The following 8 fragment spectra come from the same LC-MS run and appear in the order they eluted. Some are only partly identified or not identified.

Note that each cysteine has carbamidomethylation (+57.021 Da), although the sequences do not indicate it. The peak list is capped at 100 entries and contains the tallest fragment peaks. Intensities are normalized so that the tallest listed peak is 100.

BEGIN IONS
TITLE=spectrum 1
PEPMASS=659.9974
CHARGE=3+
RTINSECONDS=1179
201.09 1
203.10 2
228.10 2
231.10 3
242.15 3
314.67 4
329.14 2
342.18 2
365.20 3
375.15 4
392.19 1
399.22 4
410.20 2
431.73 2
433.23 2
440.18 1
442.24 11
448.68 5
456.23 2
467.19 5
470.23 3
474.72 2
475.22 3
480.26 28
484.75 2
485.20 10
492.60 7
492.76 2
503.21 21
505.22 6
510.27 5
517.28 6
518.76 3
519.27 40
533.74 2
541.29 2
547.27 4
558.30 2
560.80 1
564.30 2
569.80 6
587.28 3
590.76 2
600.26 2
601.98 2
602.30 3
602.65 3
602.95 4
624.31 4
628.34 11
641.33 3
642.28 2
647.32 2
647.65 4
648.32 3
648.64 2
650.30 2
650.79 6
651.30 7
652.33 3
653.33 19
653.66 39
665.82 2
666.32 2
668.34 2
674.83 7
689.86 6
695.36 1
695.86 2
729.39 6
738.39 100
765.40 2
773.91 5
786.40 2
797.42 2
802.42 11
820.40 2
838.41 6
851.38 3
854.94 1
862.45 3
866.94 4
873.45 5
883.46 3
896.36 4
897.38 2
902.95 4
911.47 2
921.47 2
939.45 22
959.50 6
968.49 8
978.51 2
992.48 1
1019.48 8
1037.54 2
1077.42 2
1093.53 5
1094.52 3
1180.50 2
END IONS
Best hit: SSAEGAPPPGPAPPPATSHPR
Confidence: confident
Modifications: none
Residues the ladder does not order: P9-G10, P11-A12, A16-R21
Peak identities:
228.10  b3-H2O
329.14  int(AEGA)
375.15  b4
431.73  y8^2
475.22  a6
480.26  y9^2
485.20  b6-H2O
503.21  b6
517.28  int(PPPGPA)
564.30  y11^2
600.26  b7
601.98  y19^3
641.33  y13^2
668.34  y6
689.86  y14^2
729.39  y15-H2O^2
738.39  y15^2
765.40  y7
773.91  y16^2
802.42  y17^2
851.38  b10
862.45  y8
866.94  y18^2
959.50  y9
1019.48  b12

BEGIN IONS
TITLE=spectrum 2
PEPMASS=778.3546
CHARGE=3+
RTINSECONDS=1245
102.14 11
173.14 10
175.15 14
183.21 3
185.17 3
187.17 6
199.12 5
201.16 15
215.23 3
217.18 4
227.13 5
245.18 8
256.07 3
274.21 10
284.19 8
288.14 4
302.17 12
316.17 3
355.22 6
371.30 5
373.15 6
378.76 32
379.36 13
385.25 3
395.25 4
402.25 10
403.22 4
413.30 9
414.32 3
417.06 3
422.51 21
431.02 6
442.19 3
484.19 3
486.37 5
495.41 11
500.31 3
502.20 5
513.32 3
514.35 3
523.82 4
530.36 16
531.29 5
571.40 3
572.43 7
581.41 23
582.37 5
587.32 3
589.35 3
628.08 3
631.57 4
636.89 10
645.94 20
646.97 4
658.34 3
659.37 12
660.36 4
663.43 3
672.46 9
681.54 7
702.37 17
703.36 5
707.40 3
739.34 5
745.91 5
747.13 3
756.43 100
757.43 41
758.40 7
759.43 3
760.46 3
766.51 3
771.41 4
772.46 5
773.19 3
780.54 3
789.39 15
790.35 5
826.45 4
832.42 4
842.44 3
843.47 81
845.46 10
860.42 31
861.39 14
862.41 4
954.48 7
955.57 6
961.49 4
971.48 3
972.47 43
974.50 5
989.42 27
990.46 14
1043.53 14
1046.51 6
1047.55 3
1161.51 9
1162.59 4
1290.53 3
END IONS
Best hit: TLRESDSAEGDEAESPEQQVR
Confidence: probable
Modifications: none
Residues the ladder does not order: T1-S5, D6-S7, E9-D11, E14-Q18, Q19-R21
Peak identities:
402.25  y3
587.32  b5
789.39  b7
832.42  a8
860.42  b8
954.48  y8-H2O
972.47  y8
1043.53  y9
1161.51  b11
1290.53  b12

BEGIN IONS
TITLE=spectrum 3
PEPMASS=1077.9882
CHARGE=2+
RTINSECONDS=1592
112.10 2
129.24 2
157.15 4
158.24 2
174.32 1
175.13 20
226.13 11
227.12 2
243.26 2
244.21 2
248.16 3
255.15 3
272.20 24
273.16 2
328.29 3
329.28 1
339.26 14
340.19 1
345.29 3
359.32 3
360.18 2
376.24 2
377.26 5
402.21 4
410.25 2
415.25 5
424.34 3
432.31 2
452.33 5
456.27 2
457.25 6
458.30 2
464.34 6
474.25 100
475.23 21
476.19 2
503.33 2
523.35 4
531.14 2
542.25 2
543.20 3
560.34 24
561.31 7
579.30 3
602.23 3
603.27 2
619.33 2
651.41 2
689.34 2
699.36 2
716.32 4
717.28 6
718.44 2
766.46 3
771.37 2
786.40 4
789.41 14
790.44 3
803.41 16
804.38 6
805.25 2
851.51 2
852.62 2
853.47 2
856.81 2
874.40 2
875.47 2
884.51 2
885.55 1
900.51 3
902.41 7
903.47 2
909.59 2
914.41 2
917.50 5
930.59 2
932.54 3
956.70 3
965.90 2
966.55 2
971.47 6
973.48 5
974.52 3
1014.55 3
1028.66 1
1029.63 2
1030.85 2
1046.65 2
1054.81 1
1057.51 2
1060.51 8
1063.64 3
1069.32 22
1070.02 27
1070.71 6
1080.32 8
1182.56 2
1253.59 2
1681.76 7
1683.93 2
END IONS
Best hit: RDSDGANSVASYENEGASGIR
Confidence: possible
Peak identities:
603.27  b12-H2O^2
803.41  y8
804.38  y16-NH3^2
874.40  a9
902.41  b9
1253.59  y12
1681.76  y17

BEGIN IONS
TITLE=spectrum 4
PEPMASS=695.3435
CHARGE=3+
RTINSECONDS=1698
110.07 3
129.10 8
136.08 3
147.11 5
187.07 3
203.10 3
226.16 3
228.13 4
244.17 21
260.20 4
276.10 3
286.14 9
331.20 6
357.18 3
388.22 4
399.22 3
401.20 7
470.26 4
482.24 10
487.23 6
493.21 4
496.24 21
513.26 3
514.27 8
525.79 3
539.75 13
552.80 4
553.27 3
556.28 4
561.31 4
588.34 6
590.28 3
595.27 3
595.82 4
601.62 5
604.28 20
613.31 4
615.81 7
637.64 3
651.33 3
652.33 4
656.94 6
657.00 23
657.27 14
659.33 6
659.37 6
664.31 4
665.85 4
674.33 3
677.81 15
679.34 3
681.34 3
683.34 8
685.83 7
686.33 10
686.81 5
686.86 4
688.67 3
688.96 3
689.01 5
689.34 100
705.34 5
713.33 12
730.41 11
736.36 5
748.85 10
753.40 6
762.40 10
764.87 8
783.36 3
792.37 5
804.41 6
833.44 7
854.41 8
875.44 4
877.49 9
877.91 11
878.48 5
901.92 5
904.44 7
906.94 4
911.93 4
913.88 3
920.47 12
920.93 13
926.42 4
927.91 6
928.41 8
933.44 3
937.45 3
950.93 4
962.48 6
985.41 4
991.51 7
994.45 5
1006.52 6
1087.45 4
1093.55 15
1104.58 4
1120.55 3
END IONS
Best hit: DRNGIGPGSHSEFAASIGSPK
Confidence: confident
Modifications: none
Residues the ladder does not order: N3-I5, P7-G8
Peak identities:
110.07  imm(H)
129.10  y1-H2O
147.11  y1
226.16  y2-H2O
228.13  int(GIG)
244.17  y2
331.20  y3
388.22  y4
487.23  b10-H2O^2
496.24  b10^2
539.75  b11^2
556.28  b5
588.34  y6
595.27  b12-H2O^2
604.28  b12^2
613.31  b6
615.81  y12^2
657.00  y20^3
659.33  y13^2
659.37  y7
677.81  b13^2
689.34  p-H2O^3
713.33  b14^2
730.41  y8
736.36  y15^2
748.85  b15^2
764.87  y16^2
783.36  b16-H2O^2
792.37  b16^2
854.41  b9
877.49  y9
906.94  y19^2
911.93  b19-H2O^2
920.93  b19^2
1006.52  y10
1093.55  y11

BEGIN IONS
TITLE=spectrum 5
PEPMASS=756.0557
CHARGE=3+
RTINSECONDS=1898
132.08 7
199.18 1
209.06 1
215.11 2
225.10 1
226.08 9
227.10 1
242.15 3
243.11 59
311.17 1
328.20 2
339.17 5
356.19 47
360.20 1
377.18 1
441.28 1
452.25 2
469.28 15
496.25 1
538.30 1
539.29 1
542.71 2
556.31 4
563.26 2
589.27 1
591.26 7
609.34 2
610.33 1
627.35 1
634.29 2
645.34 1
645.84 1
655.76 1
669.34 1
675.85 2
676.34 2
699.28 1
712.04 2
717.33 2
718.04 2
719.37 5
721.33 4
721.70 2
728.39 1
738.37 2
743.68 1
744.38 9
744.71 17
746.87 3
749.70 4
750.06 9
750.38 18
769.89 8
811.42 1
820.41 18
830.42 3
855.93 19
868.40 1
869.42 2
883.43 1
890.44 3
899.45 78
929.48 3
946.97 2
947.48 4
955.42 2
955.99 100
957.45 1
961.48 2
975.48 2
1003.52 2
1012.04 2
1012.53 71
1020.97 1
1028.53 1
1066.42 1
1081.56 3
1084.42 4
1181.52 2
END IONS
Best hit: NQIISATTSNAHVVLQNDNAR
Confidence: confident
Modifications: none
Residues the ladder does not order: N10-V13, N17-D18, N19-R21
Peak identities:
215.11  a2
225.10  b2-H2O
226.08  b2-NH3
242.15  int(QI)
243.11  b2
328.20  a3
339.17  b3-NH3
356.19  b3
360.20  y3
441.28  a4
452.25  b4-NH3
469.28  b4
538.30  b5-H2O
539.29  b5-NH3
556.31  b5
589.27  y5
609.34  b6-H2O
627.35  b6
669.34  b13^2
675.85  y12^2
676.34  y12^2 13C
717.33  y6
718.04  y20^3
719.37  y13^2
750.06  p-H2O^3
750.38  p-NH3^3
769.89  y14^2
820.41  y15^2
830.42  y7
855.93  y16^2
890.44  y17-H2O^2
899.45  y17^2
929.48  y8
947.48  y18-NH3^2
955.99  y18^2
1003.52  y19-H2O^2
1012.53  y19^2

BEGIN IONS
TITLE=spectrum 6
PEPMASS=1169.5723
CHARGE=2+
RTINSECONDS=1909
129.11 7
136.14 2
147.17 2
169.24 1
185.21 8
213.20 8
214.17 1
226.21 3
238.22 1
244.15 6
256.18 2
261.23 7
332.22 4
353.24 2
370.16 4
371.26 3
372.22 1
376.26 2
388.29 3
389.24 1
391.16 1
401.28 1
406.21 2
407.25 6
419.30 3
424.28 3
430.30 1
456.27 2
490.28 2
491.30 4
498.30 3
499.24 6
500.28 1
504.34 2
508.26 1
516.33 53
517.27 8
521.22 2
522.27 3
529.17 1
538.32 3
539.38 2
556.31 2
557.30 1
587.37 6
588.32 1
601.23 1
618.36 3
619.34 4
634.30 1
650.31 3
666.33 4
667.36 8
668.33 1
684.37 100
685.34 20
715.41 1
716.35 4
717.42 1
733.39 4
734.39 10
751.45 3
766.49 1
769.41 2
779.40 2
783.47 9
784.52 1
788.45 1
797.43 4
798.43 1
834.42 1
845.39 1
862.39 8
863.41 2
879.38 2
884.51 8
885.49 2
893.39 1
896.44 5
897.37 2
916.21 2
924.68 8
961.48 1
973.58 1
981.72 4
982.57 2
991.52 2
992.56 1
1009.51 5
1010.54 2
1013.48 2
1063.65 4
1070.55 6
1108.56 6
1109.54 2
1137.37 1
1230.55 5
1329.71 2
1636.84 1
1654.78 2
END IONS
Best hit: VIYDKDQFVCGETVPAPSANK
Confidence: probable
Modifications: only the fixed ones
Residues the ladder does not order: V1-K5, D6-F8, G11-V14, P15-K21
Peak identities:
391.16  int(DQF)
619.34  b5
684.37  y7
716.35  b6-H2O
1009.51  b8
1070.55  y11
1108.56  b9
1654.78  b14

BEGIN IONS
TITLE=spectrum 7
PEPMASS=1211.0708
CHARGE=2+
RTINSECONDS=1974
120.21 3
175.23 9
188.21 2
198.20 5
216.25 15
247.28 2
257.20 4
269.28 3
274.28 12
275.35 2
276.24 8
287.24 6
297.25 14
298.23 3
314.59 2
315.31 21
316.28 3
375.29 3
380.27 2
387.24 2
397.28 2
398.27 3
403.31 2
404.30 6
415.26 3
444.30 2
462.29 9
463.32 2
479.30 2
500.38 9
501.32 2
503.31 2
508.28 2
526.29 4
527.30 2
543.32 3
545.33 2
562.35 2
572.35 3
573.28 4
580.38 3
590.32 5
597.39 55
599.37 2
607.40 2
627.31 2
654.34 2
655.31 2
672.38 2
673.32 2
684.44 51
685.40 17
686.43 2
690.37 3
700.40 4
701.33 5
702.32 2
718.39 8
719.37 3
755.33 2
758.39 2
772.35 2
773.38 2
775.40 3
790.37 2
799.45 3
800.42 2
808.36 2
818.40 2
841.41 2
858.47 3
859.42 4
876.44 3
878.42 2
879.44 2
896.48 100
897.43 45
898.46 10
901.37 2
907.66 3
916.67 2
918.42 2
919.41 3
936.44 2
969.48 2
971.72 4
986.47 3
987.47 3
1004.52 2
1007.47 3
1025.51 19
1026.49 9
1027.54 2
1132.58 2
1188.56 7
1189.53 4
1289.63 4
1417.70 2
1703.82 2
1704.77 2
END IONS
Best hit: NTVFQQGTQQTYEPDSPPEVR
Confidence: possible
Peak identities:
701.33  b6-NH3
773.38  y13^2
878.42  y8-H2O
986.47  b9-H2O
987.47  b9-NH3
1007.47  y9-H2O
1188.56  y10
1703.82  y15

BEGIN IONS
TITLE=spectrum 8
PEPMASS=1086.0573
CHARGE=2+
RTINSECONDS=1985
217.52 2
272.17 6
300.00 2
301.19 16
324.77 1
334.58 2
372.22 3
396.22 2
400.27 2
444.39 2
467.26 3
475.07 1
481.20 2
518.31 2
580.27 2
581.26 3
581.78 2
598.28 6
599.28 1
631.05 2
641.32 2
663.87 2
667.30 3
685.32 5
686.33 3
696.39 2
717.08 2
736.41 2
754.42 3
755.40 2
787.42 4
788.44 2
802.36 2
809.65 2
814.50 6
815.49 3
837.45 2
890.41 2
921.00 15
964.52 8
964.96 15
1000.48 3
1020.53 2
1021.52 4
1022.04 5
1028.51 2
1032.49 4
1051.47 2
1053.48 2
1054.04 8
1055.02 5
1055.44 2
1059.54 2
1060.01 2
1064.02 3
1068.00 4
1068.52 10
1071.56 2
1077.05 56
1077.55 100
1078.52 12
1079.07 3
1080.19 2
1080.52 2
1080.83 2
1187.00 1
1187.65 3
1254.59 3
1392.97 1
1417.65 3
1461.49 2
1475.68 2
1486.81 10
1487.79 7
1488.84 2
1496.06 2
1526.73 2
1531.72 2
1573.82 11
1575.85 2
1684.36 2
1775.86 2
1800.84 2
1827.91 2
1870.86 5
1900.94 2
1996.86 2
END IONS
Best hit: ENSPAVSPTTNSTAPFGLKPR
Confidence: probable
Modifications: none
Residues the ladder does not order: E1-N2, P4-V6, P8-T10, N11-A14, P15-L18, P20-R21
Peak identities:
272.17  y2
400.27  y3
481.20  b5-H2O
580.27  b6-H2O
581.26  b6-NH3
598.28  b6
667.30  b7-H2O
685.32  b7
787.42  y15^2
814.50  y7
921.00  y18^2
964.52  y19^2
1077.05  p-H2O^2
1077.55  p-NH3^2
1187.65  y11
1486.81  y14

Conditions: Sample details: run type: standard. The technique used to fragment the peptides was HCD. No biological sample was used; the peptides were synthesised.